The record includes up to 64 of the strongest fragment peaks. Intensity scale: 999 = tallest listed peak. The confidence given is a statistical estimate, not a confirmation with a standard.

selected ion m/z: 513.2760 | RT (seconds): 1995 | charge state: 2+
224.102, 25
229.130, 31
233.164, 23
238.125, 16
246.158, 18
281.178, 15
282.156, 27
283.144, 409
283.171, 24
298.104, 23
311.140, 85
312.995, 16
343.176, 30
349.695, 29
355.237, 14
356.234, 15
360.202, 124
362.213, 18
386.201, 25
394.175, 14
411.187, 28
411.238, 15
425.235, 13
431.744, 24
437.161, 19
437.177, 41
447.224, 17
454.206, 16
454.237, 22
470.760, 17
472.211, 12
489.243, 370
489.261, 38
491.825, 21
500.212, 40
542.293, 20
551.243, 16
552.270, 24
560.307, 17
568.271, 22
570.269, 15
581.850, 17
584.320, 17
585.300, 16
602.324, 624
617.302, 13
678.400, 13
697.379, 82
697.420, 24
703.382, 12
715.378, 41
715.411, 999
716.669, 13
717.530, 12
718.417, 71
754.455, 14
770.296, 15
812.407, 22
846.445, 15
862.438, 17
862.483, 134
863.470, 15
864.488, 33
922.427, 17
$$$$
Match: YFLIENAR, 99%
Modifications: none
Molecular formula: C48H72N12O13
Precursor error: +3.2 ppm
Cleavages seen: 6 of 7
Taxon: Brucella abortus
Order not shown by the fragments: A7-R8
Interpreted peaks:
| m/z | ion |
|---|---|
| 715.411 | y6 |
| 602.324 | y5 |
| 283.144 | a2 |
| 489.243 | y4 |
| 862.483 | y7 |
| 360.202 | y3 |
| 311.140 | b2 |
| 229.130 | y2-NH3 |
| 343.176 | y3-NH3 |
| 349.695 | y6-NH3++ |
| 431.744 | y7++ |
| 246.158 | y2 |
| 584.320 | y5-H2O |
| 585.300 | y5-NH3 |
| 472.211 | y4-NH3 |

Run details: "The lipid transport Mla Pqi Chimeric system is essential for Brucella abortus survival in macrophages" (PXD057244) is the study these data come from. Organism(s): Brucella abortus. Sample details: material: cell lysate; extract: Strep-tag affinity pull-down of MpcA (MagStrep XT beads). Digestion protease: trypsin. Data acquired on timsTOF Pro.